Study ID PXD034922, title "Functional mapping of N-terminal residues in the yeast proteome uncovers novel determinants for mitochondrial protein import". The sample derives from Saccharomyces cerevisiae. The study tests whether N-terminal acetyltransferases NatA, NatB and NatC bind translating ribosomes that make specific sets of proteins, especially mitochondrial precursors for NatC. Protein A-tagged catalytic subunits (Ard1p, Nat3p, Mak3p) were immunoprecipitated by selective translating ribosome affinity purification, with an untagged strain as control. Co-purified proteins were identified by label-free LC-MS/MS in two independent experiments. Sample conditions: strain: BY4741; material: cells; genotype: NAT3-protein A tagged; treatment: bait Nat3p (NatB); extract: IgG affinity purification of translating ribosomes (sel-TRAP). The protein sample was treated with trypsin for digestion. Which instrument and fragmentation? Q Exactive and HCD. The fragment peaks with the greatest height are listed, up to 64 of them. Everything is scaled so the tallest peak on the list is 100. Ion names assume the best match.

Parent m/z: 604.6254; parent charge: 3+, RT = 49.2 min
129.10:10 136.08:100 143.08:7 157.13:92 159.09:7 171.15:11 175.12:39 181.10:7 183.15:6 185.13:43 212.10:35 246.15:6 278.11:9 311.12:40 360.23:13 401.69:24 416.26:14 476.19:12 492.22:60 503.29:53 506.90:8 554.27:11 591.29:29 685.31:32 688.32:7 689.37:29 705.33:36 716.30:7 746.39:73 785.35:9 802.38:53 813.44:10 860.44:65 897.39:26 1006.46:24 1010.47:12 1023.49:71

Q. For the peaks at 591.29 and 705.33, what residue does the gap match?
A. A residue mass of 114.04, that of asparagine (N), matches the observed gap of 114.04.

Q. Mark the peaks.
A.
m/z 171.15: a2
m/z 175.12: y1
m/z 401.69: y7^2+
m/z 492.22: y4
m/z 554.27: b5
m/z 591.29: y5
m/z 685.31: b6
m/z 705.33: y6
m/z 785.35: y7-NH3
m/z 802.38: y7
m/z 897.39: b8
m/z 1010.47: b9

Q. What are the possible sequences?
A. VVSHMMPDLPNVGMER [secure, 99%]